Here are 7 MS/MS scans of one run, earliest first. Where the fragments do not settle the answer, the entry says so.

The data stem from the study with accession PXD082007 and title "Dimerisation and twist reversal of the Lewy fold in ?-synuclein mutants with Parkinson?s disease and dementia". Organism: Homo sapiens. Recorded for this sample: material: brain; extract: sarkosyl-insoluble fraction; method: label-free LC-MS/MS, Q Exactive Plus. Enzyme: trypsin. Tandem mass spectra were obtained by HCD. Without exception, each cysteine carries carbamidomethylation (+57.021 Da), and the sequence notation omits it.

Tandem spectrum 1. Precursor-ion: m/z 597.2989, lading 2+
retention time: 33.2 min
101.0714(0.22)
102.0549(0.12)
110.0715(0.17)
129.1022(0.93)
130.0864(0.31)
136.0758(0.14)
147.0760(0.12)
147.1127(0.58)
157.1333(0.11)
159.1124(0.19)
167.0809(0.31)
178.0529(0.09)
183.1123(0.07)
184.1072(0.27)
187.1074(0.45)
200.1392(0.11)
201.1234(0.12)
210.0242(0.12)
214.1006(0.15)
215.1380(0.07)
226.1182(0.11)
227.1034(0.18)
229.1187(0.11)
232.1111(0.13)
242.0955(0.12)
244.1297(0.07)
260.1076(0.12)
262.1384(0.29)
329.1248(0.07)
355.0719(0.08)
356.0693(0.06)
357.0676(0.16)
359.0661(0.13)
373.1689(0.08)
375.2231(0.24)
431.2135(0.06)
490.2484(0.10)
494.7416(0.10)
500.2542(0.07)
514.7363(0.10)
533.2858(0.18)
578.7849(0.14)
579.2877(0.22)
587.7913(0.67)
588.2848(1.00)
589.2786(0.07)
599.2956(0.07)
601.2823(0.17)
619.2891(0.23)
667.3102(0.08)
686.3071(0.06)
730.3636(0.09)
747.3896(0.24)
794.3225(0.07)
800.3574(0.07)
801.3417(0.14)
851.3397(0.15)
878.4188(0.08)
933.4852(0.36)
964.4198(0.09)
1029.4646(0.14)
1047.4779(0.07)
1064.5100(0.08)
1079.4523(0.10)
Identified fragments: 147.11: y1 +K | 262.14: y2 +D | 375.22: y3 +L | 490.25: y4 +D | 619.29: y5 +E | 747.39: y6 +K | 933.49: y8 +SV | 1064.51: y9 +M | 260.11: b2 +QM | 129.10: y1-18 | 130.09: y1-17 | 244.13: y2-18 | 601.28: y5-18 | 730.36: y6-17 | 242.10: b2-18 | 329.12: b3-18 | 686.31: b6-17 | 800.36: b7-18 | 801.34: b7-17 | 1029.46: b9-17 | 514.74: b9-18^2+ | 101.07: a1 | 232.11: a2 | 587.79: precursor-18^2+ | 588.28: precursor-17^2+ | 159.11: internal SV-28 | 187.11: internal SV | 201.12: internal DL-28 | 229.12: internal DL | 373.17: internal KED | 102.05: imm E
Proposed peptide: QMSVKEDLDK as its M+1 isotope [confident, 99%]
Monoisotopic mass: 1191.5805 Da | Share of listed intensity explained: 65% | Source protein: Cytoplasmic dynein 1 heavy chain 1 (DYNC1H1, Q14204) | Observed mass: 1192.583 Da (M+1 peak)

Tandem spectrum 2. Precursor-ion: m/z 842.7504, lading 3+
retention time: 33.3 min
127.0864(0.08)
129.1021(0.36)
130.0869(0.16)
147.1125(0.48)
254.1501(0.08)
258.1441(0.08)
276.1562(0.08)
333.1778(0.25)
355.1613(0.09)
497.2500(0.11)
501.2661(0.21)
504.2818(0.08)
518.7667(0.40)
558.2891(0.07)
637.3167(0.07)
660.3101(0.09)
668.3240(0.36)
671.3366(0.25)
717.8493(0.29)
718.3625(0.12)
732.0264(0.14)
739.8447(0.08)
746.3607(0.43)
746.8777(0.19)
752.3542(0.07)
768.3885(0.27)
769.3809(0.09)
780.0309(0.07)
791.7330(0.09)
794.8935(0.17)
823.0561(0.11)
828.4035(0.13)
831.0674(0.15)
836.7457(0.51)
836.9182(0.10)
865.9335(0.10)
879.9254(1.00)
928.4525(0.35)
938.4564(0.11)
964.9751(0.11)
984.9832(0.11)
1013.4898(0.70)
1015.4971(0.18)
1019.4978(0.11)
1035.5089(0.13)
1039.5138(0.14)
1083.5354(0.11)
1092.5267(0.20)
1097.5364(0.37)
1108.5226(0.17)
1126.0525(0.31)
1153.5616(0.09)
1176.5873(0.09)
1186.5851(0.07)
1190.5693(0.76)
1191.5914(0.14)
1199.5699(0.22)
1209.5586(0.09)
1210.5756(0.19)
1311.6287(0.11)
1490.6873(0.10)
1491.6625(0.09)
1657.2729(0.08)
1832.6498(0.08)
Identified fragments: 147.11: y1 +K | 276.16: y2 +E | 333.18: y3 +G | 501.27: y5 +PA | 558.29: y6 +G | 671.34: y7 +P[Oxidation] | 768.39: y8 +P | 938.46: y10 +P[Oxidation]G | 1035.51: y11 +P | 1092.53: y12 +G | 1191.59: y13 +V | 1490.69: y16 +P[Oxidation]GE | 964.98: y21^2+ | 1015.50: y22^2+ +T | 1108.52: y24^2+ +GE | 1186.59: y25^2+ +R | 497.25: b5 | 752.35: b8 +TGP | 518.77: b11^2+ +AGR | 668.32: b14^2+ +P[Oxidation]GE | 717.85: b15^2+ +V | 746.36: b16^2+ +G | 794.89: b17^2+ +P | 879.93: b19^2+ +P[Oxidation]G | 928.45: b20^2+ +P | 984.98: b21^2+ +P[Oxidation] | 1013.49: b22^2+ +G | 1097.54: b24^2+ +PA | 1126.05: b25^2+ +G | 1190.57: b26^2+ +E | 129.10: y1-18 | 130.09: y1-17 | 258.14: y2-18 | 637.32: b7-18 | 1019.50: b11-17 | 127.09: a2 | 836.75: precursor-18^3+ | 254.15: internal VGP | 355.16: internal PAGE
Proposed peptide: GPRGETGPAGRP[Oxidation]GEVGPP[Oxidation]GPP[Oxidation]GPAGEK [leaning, 70%]; alternatively other [doubtful, 30%]
Observed mass: 2525.229 Da

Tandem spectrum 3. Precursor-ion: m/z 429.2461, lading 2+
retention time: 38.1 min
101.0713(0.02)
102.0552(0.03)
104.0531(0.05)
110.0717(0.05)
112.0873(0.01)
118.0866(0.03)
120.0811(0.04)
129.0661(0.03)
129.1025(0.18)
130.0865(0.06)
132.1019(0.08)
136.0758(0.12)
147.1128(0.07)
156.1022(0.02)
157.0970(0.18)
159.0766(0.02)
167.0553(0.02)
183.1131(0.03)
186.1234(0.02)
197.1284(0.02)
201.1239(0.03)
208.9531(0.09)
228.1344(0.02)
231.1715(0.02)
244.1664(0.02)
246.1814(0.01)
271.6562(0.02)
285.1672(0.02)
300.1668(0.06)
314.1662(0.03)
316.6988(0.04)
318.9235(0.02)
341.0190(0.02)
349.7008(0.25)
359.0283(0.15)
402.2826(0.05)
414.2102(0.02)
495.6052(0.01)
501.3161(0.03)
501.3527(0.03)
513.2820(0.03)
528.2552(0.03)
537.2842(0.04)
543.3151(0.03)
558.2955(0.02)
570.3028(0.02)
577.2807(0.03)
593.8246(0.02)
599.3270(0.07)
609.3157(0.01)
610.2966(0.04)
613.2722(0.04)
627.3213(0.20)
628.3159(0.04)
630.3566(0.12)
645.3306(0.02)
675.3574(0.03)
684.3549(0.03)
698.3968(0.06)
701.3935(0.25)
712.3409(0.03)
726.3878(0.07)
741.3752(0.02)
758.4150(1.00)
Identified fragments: 132.10: y1 +L | 231.17: y2 +V | 501.32: y4 +RN | 630.36: y5 +E | 701.39: y6 +A | 758.42: y7 +G | 157.10: b2 +VG | 228.13: b3 +A | 513.28: b5 +ER | 627.32: b6 +N | 314.17: b6^2+ | 726.39: b7 +V | 609.32: b6-18 | 610.30: b6-17 | 129.10: a2 | 599.33: a6 | 698.40: a7 | 101.07: internal GA-28 | 129.07: internal GA | 414.21: internal GAER | 102.06: imm E | 112.09: imm R-17
Proposed peptide: VGAERNVL [confident, 99%]
Monoisotopic mass: 856.4767 Da | Share of listed intensity explained: 59% | Source protein: Heat shock cognate 71 kDa protein (HSPA8, P11142) | Observed mass: 856.478 Da

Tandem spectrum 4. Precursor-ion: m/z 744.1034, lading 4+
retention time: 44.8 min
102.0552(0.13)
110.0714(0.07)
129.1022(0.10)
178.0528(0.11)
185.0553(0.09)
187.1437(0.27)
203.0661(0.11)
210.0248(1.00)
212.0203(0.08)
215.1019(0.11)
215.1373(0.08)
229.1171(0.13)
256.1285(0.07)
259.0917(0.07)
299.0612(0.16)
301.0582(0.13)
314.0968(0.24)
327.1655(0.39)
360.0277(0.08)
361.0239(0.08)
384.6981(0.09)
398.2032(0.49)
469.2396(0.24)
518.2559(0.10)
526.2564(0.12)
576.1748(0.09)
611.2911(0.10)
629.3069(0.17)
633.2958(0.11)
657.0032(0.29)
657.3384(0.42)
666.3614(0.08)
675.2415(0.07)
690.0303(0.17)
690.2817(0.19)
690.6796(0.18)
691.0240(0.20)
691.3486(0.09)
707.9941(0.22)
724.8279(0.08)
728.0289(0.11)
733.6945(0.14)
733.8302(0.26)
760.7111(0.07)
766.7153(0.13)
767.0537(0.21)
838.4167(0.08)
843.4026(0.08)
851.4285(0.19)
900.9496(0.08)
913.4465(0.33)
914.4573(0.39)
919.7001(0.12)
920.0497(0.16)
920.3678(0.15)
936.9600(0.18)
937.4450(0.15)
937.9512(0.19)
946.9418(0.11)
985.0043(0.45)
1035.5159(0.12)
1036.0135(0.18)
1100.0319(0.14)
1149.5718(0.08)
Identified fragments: 851.43: y14^2+ | 900.95: y15^2+ +V | 985.00: y17^2+ +PA | 657.00: y17^3+ | 1035.52: y18^2+ +T | 690.68: y18^3+ | 1100.03: y19^2+ +E | 733.69: y19^3+ | 1149.57: y20^2+ +V | 766.72: y20^3+ | 203.07: b2 +DS | 576.17: b5 +EED | 675.24: b6 +V | 129.10: y1-18 | 185.06: b2-18 | 314.10: b3-18 | 102.06: imm E | 110.07: imm H | 657.34: y17^3+ M+1 | 767.05: y20^3+ M+1 | 1036.01: y18^2+ M+1
Proposed peptide: DSEEDVVETPAVSHDEHTHQEIKGRK as its M+1 isotope [fairly confident, 90%]
Monoisotopic mass: 2971.3908 Da | Share of listed intensity explained: 32% | Source protein: Lipoamide acyltransferase component of branched-chain alpha-keto acid dehydrogenase complex, mitochondrial (DBT, P11182) | Observed mass: 2972.384 Da (M+1 peak)

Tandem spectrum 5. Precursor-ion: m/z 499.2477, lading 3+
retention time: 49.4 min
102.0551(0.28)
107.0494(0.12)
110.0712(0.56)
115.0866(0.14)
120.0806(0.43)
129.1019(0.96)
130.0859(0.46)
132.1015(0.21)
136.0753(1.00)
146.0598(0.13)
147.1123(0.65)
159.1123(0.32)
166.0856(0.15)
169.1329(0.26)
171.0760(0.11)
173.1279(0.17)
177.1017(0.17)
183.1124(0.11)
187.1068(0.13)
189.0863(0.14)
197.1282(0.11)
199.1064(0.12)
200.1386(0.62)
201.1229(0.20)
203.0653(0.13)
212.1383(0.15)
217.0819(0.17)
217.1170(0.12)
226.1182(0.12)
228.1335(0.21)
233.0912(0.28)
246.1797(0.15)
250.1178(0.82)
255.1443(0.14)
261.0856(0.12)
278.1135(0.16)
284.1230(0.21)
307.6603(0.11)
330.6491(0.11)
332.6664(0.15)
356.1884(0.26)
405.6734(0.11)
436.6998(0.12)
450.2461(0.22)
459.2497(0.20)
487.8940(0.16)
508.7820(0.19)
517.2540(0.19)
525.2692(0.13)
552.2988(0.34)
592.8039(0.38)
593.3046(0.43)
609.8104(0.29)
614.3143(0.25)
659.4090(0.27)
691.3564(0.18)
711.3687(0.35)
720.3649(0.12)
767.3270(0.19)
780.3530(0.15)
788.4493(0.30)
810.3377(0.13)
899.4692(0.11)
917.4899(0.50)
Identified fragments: 147.11: y1 +K | 246.18: y2 +V | 173.13: y3^2+ +V | 659.41: y6 +GEK | 788.45: y7 +E | 917.49: y8 +E | 459.25: y8^2+ | 508.78: y9^2+ +V | 552.30: y10^2+ +S | 609.81: y11^2+ +D | 278.11: b2 +NY | 129.10: y1-18 | 130.09: y1-17 | 899.47: y8-18 | 450.25: y8-18^2+ | 261.09: b2-17 | 250.12: a2 | 102.06: imm E | 136.08: imm Y
Proposed peptide: NYDSVEEGEKVVK [confident, 99%]
Monoisotopic mass: 1494.7202 Da | Share of listed intensity explained: 44% | Source protein: Peroxisomal multifunctional enzyme type 2 (HSD17B4, P51659) | Observed mass: 1494.721 Da

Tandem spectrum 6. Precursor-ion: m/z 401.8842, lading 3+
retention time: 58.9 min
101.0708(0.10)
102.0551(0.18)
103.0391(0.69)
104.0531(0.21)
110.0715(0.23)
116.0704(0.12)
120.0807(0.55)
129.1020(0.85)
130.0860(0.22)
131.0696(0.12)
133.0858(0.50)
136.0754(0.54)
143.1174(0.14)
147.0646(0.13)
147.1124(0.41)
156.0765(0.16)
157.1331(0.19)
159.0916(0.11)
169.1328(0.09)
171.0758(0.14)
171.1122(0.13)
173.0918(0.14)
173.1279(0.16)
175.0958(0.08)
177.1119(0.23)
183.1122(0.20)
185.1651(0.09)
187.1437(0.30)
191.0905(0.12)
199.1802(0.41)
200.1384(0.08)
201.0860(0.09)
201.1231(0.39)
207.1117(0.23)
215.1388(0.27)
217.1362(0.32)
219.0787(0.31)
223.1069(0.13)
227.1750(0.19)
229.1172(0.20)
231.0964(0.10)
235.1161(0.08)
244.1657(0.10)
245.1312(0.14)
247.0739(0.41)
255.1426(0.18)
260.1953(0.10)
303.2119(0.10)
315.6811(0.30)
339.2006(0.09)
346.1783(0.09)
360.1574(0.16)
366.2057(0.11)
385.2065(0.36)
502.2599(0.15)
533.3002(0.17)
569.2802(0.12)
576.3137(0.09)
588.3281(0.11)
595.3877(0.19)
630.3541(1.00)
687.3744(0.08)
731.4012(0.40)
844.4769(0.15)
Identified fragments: 147.11: y1 +K | 303.21: y2 +R | 533.30: y4 +TE | 630.35: y5 +P | 315.68: y5^2+ | 731.40: y6 +T | 366.21: y6^2+ | 844.48: y7 +L | 229.12: b2 +LD | 360.16: b3 +M | 129.10: y1-18 | 130.09: y1-17 | 201.12: a2 | 346.18: internal MLT | 102.06: imm E | 104.05: imm M
Proposed peptide: LDMLTPTERK [confident, 99%]
Monoisotopic mass: 1202.6329 Da | Share of listed intensity explained: 34% | Source protein: Intersectin-1 (ITSN1, Q15811) | Observed mass: 1202.631 Da

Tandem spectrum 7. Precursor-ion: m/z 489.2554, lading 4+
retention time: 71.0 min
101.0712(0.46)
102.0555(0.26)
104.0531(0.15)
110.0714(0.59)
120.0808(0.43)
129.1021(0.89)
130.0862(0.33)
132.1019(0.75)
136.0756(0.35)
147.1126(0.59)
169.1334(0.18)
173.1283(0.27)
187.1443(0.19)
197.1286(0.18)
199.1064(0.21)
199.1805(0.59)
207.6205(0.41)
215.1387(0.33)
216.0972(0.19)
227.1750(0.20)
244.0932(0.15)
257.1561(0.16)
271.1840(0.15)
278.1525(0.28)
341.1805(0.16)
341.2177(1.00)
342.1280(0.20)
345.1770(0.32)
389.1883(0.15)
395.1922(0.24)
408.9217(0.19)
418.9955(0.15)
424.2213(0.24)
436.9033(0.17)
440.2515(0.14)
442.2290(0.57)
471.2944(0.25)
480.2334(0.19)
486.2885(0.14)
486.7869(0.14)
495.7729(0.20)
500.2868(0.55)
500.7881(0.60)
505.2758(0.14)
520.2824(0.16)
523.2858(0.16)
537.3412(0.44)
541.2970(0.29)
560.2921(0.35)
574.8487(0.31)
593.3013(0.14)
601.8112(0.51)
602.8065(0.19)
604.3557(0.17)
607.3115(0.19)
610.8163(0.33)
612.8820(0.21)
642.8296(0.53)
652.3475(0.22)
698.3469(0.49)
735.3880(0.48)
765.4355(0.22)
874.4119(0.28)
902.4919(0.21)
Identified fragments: 147.11: y1 +K | 278.15: y2 +M | 505.28: y4 +VQ | 652.35: y5 +F | 765.44: y6 +L | 902.49: y7 +H | 520.28: y8^2+ +H | 607.31: y10^2+ +SS | 642.83: y11^2+ +A | 345.18: b3 +KDT | 442.23: b4 +P | 541.30: b5 +V | 129.10: y1-18 | 130.09: y1-17 | 389.19: y3-17 | 698.35: y12-17^2+ | 424.22: b4-18 | 523.29: b5-18 | 101.07: imm Q | 104.05: imm M | 110.07: imm H | 120.08: imm F
Proposed peptide: KDTPVQASSHHLFVQMK as its M+1 isotope [confident, 99%]
Monoisotopic mass: 1951.9938 Da | Share of listed intensity explained: 38% | Source protein: Dedicator of cytokinesis protein 4 (DOCK4, Q8N1I0) | Observed mass: 1952.992 Da (M+1 peak)